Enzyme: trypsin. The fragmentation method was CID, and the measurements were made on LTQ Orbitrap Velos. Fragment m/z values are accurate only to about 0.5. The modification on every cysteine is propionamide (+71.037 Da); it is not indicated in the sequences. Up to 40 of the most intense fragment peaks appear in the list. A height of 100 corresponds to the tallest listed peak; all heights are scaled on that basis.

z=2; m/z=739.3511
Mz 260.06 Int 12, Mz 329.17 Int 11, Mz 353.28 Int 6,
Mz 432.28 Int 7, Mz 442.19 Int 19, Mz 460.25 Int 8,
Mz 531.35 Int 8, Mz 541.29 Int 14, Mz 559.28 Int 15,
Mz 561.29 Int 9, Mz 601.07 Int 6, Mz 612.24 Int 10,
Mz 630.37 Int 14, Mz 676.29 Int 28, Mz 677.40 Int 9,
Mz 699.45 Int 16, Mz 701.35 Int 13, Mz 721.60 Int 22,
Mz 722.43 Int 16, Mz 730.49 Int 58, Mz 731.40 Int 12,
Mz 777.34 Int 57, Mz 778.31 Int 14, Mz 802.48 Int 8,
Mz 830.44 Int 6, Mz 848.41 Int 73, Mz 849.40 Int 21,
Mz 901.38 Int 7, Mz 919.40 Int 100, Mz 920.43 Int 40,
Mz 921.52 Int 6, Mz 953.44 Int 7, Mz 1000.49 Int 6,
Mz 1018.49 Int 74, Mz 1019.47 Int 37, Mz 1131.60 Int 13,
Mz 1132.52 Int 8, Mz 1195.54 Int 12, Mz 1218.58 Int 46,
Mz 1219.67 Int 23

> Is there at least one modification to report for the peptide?
No modification to report.

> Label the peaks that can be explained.
561.29: y5; 676.29: y6; 777.34: y7; 848.41: y8; 919.40: y9; 1018.49: y10; 1131.60: y11; 1218.58: y12; 260.06: b2; 460.25: b4; 559.28: b5; 630.37: b6; 701.35: b7; 802.48: b8; 830.44: y8-H2O; 901.38: y9-H2O; 1000.49: y10-H2O; 329.17: b3-H2O; 442.19: b4-H2O; 541.29: b5-H2O; 612.24: b6-H2O; 531.35: a5; 730.49: parent-H2O^2; 677.40: y6 13C; 778.31: y7 13C; 849.40: y8 13C; 920.43: y9 13C; 1019.47: y10 13C; 1132.52: y11 13C; 1219.67: y12 13C

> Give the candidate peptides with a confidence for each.
MQSIVAATDEDAAR, 0.99

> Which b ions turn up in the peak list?
b2, b4, b5, b6, b7 and b8.

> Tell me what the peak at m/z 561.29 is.
m/z 561.29 represents y5, namely the last 5 residues (EDAAR), charge 1+.

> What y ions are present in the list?
y5, y6, y7, y8, y9, y10, y11 and y12.

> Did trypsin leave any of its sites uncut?
No missed cleavages.